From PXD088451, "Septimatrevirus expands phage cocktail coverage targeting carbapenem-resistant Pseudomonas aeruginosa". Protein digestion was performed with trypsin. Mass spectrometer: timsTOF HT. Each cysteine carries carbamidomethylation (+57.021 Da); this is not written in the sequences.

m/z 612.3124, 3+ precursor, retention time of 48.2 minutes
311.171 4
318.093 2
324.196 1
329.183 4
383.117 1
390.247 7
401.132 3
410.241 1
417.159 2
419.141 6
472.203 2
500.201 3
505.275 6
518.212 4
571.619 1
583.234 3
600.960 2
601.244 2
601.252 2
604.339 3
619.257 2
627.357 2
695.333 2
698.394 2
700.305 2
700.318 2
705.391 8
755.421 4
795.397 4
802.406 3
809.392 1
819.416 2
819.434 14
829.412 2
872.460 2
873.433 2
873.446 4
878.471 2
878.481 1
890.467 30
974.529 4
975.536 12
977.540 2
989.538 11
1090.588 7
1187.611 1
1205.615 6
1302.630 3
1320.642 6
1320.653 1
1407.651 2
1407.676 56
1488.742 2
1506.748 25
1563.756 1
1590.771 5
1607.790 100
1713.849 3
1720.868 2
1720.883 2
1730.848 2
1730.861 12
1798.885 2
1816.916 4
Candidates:
* NITVSDDTVANTVDKSR, high, 99%
Formula: C74H127N23O31
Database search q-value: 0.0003
Source protein: Uncharacterized protein (A0A6M4B9K2)
Residues: 298-314
Precursor neutral mass: 1833.915 Da
Explained peaks:
311.171 4 b3-H2O
318.093 2 int(SDD)
324.196 1 unassigned
329.183 4 b3
383.117 1 unassigned
390.247 7 y3
401.132 3 unassigned
410.241 1 b4-H2O
417.159 2 unassigned
419.141 6 int(SDDT)
472.203 2 unassigned
500.201 3 unassigned
505.275 6 y4
518.212 4 unassigned
571.619 1 unassigned
583.234 3 unassigned
600.960 2 unassigned
601.244 2 unassigned
601.252 2 unassigned
604.339 3 y5
619.257 2 unassigned
627.357 2 unassigned
695.333 2 y13-H2O++
698.394 2 unassigned
700.305 2 unassigned
700.318 2 unassigned
705.391 8 y6
755.421 4 unassigned
795.397 4 y15-H2O++
802.406 3 y7-NH3
809.392 1 unassigned
819.416 2 unassigned
819.434 14 y7
829.412 2 unassigned
872.460 2 y8-H2O
873.433 2 unassigned
873.446 4 y8-NH3
878.471 2 unassigned
878.481 1 unassigned
890.467 30 y8
974.529 4 unassigned
975.536 12 unassigned
977.540 2 unassigned
989.538 11 y9
1090.588 7 y10
1187.611 1 y11-H2O
1205.615 6 y11
1302.630 3 y12-H2O
1320.642 6 y12
1320.653 1 unassigned
1407.651 2 unassigned
1407.676 56 y13
1488.742 2 y14-H2O
1506.748 25 y14
1563.756 1 unassigned
1590.771 5 y15-NH3
1607.790 100 y15
1713.849 3 unassigned
1720.868 2 y16
1720.883 2 unassigned
1730.848 2 unassigned
1730.861 12 unassigned
1798.885 2 unassigned
1816.916 4 unassigned